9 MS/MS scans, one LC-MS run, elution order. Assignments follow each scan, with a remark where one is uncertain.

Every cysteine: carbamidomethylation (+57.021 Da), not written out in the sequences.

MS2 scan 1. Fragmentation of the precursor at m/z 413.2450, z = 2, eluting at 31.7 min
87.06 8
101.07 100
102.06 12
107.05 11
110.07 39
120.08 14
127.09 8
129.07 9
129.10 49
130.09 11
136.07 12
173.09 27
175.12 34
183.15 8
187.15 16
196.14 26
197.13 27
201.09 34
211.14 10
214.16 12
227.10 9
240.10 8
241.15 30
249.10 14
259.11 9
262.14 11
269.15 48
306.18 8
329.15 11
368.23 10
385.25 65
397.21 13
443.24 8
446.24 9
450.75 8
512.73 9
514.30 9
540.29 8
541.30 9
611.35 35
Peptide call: ITPEPIR [favoured]
Peak annotations: 175.12: y1; 385.25: y3; 514.30: y4; 611.35: y5; 306.18: y5 2+; 368.23: y3-NH3; 197.13: b2-H2O; 187.15: a2; 102.06: imm E

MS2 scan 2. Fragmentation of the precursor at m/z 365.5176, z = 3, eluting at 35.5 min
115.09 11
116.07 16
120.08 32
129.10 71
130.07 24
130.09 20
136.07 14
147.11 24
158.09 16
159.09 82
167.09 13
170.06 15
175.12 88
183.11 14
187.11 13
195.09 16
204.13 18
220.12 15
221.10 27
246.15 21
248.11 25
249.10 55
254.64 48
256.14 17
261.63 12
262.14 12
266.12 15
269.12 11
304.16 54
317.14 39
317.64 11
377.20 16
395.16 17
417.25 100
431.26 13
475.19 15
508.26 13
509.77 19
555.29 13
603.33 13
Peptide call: QHEPWLER [probable]
Peak annotations: 175.12: y1; 304.16: y2; 417.25: y3; 603.33: y4; 266.12: b2; 395.16: b3; 158.09: y1-NH3; 248.11: b2-H2O; 249.10: b2-NH3; 475.19: b4-NH3; 159.09: imm W

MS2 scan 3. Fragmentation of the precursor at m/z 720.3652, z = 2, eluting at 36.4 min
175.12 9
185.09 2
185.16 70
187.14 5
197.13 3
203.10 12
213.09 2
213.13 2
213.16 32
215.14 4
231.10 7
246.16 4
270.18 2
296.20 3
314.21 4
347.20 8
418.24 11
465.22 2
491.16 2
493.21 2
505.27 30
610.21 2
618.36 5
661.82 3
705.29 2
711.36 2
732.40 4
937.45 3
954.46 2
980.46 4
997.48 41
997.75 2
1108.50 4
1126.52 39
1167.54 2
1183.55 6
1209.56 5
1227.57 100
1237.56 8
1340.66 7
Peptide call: unidentified

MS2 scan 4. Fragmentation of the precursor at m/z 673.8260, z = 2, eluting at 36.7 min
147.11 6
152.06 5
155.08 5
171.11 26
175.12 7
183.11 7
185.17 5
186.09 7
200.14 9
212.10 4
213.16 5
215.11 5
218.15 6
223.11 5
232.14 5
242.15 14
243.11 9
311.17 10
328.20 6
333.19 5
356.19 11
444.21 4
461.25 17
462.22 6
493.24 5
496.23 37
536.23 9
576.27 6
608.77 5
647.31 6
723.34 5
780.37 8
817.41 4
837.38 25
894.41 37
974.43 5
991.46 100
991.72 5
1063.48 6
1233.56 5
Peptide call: LGGANDRWDQSK [outside chance]
Peak annotations: 147.11: y1; 1233.56: y11; 171.11: b2; 608.77: y11-NH3 2+; 200.14: a3

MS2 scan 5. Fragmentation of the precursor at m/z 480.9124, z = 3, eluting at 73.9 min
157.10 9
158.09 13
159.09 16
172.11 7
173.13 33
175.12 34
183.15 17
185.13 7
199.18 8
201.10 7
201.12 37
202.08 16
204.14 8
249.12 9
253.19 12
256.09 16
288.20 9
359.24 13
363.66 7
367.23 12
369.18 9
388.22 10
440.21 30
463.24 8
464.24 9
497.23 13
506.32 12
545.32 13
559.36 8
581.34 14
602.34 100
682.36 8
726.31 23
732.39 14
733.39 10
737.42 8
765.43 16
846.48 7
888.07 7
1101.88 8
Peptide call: none found

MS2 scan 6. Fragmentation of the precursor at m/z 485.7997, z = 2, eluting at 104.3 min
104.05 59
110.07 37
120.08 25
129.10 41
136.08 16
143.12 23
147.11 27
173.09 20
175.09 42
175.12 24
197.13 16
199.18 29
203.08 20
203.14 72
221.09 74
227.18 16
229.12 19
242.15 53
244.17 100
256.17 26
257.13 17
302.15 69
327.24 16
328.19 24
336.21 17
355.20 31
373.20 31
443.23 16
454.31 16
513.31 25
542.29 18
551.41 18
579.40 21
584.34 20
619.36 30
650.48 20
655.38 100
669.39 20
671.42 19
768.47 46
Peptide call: GKDLVAALLA [favoured]
Peak annotations: 203.14: y2; 513.31: b5; 584.34: b6; 655.38: b7; 328.19: b7 2+; 768.47: b8; 242.15: int. VAA; 256.17: int. AAL

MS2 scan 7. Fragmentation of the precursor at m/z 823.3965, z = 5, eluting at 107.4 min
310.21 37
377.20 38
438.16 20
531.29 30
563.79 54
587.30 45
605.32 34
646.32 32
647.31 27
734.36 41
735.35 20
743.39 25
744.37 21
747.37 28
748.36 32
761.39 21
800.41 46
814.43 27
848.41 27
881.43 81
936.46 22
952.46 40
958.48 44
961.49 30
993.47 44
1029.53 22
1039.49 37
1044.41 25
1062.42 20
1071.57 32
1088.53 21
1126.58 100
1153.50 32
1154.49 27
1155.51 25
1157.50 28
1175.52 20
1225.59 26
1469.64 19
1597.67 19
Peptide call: no confident match

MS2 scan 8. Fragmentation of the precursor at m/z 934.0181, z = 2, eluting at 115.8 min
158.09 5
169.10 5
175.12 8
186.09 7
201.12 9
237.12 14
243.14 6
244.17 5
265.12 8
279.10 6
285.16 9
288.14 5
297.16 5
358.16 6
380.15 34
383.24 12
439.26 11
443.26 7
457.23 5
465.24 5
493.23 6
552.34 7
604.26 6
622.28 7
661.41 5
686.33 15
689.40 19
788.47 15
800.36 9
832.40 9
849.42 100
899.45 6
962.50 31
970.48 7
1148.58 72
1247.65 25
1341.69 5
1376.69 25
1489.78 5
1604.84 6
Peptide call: unidentified
Seems to contain ions of: TYDIEVWIPAQNTYR/2 at m/z 934.96, with 175.12: y1; 265.12: b2; 380.15: b3; 622.28: b5; 849.42: y7; 962.50: y8; 1148.58: y9; 1247.65: y10; 1376.69: y11; 1489.78: y12

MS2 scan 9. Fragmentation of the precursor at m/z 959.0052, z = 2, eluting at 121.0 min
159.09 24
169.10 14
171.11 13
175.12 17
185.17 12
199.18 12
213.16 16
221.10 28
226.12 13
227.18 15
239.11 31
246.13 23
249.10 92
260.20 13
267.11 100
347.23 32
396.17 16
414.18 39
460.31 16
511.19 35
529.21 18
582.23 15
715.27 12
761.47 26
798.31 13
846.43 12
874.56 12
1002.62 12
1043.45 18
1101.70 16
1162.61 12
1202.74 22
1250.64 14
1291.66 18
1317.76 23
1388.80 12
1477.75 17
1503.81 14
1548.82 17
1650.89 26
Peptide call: none found

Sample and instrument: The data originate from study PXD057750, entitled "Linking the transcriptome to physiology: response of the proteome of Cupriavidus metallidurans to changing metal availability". The biological source of the sample is Cupriavidus metallidurans CH34. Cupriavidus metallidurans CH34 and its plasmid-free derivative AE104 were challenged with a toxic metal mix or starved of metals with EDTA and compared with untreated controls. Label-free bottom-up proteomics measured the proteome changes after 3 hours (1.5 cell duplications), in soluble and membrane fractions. Recorded for this sample: medium: Tris-buffered mineral salt medium with sodium gluconate. The peptides result from digestion with trypsin. Spectra were recorded on Orbitrap Exploris 480 using HCD fragmentation.